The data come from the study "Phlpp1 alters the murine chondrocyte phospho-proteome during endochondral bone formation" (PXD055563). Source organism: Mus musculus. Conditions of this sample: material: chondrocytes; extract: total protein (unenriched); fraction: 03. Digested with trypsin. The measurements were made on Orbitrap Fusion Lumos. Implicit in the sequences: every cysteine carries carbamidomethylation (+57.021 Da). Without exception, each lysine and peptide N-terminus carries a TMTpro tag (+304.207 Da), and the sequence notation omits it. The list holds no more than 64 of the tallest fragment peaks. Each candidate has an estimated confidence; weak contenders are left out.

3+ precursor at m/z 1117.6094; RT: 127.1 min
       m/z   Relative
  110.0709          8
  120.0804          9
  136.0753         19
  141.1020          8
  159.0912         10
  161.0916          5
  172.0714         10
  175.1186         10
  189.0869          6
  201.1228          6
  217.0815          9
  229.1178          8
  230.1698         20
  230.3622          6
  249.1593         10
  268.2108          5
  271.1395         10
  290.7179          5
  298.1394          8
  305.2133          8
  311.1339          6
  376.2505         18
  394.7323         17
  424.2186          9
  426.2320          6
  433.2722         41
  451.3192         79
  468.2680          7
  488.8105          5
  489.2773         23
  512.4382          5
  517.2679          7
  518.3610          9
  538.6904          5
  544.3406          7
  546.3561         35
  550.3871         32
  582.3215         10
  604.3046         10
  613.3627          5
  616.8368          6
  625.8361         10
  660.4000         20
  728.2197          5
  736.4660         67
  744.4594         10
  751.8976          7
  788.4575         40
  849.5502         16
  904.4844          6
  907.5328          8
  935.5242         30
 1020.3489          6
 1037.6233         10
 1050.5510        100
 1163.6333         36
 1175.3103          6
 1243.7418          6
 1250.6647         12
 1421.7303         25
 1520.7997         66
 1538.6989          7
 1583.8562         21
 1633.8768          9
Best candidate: QINQFDLSGNVITSSEYLSTLWVK
Confidence: confident
Modified residues: only the fixed ones | Explained intensity: 70% | Bond coverage: 16 of 23 | Taxon: Mus musculus | Measured neutral mass: 3349.806 Da
Marked peaks: immonium F at 120.0804 | immonium Y at 136.0753 | immonium W at 159.0912 | int. TS-CO at 161.0916 | int. GN at 172.0714 | int. TS at 189.0869 | int. LS at 201.1228 | int. SE at 217.0815 | int. DL at 229.1178 | int. GNV at 271.1395 | cleaved tag at 305.2133 | b1 at 433.2722 | y1 at 451.3192 | a2 at 518.3610 | b2 at 546.3561 | y2 at 550.3871 | b3 at 660.4000 | y3 at 736.4660 | b4 at 788.4575 | y4 at 849.5502 | a5 at 907.5328 | b5 at 935.5242 | y6 at 1037.6233 | b6 at 1050.5510 | b7 at 1163.6333 | b8 at 1250.6647 | b10 at 1421.7303 | b11 at 1520.7997 | b12 at 1633.8768